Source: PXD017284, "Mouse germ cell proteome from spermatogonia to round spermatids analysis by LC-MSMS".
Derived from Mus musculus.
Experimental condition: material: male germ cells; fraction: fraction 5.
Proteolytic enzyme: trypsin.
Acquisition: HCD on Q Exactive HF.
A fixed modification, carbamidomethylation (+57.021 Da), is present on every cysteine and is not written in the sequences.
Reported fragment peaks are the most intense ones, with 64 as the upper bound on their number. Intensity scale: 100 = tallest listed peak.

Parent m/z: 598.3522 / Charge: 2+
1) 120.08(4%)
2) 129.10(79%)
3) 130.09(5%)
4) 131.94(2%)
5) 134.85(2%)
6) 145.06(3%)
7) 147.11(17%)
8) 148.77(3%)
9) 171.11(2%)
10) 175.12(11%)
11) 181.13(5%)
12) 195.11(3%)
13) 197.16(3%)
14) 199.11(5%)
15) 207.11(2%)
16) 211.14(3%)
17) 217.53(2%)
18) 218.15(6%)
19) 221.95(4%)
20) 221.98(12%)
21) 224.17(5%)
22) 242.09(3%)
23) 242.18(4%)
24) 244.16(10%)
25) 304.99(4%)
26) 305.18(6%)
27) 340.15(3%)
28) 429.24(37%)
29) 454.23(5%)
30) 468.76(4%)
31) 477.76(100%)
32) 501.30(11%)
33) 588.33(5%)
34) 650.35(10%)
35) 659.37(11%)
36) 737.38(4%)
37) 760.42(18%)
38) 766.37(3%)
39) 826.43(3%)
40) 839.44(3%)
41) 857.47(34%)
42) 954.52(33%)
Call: KLPPTASPVSAK
Assignment confidence: firm
Other contenders: nothing close
Mods: none; Molecular formula: C54H94N14O16; Explained intensity: 80%; Backbone bonds with an ion: 9 of 11; Species: Mus musculus; Precursor neutral mass: 1194.690 Da; Stretches of unproven order: K1-L2, P8-V9
Marked peaks: y10^2 (477.76), y1-18 (129.10), y9^2 (429.24), y9 (857.47), y10 (954.52), y8 (760.42), y1 (147.11), y5 (501.30), y7 (659.37), y2 (218.15), y3 (305.18), internal PT (199.11), y1-17 (130.09), y6 (588.33), internal PPTAS (454.23), b2-18 (224.17), b2 (242.18), y10-18^2 (468.76), internal PP (195.11), internal LP (211.14), internal PT-28 (171.11)